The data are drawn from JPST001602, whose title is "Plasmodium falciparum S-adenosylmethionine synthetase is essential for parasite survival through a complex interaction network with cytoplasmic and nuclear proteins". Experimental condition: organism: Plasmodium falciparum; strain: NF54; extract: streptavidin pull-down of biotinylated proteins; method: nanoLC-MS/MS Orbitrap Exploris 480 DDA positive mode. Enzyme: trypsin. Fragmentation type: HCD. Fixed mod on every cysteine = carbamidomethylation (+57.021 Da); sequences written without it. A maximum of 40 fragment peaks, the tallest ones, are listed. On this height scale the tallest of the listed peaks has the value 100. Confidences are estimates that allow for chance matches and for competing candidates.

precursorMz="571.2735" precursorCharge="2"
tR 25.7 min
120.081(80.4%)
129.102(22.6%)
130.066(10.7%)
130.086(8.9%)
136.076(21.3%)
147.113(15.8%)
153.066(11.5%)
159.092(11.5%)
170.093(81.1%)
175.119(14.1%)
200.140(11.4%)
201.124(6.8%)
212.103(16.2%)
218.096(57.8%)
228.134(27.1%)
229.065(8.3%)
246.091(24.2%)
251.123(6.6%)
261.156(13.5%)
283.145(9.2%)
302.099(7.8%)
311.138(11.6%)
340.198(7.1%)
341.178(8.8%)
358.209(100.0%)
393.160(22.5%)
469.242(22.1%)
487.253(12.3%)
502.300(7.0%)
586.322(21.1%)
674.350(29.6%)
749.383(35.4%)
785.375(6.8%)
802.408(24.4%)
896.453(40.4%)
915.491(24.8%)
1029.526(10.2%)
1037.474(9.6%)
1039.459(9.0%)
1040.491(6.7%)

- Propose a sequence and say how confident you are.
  {"NMFYVEPNK": "99%"}

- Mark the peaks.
  y1 = 147.113 | y2 = 261.156 | y3 = 358.209 | y4 = 487.253 | y5 = 586.322 | y6 = 749.383 | y7 = 896.453 | b2 = 246.091 | b3 = 393.160 | y1-H2O = 129.102 | y1-NH3 = 130.086 | y3-H2O = 340.198 | y4-H2O = 469.242 | b2-NH3 = 229.065 | a2 = 218.096 | internal PN = 212.103 | internal FY-CO = 283.145 | internal FY = 311.138 | imm(F) = 120.081 | imm(Y) = 136.076
Probably mixed in: INLQGDIVDR, charge 2, m/z 571.81; its peaks: y1 = 175.119 | b2 = 228.134 | y4 = 502.300 | y6 = 674.350 | y7 = 802.408 | y8 = 915.491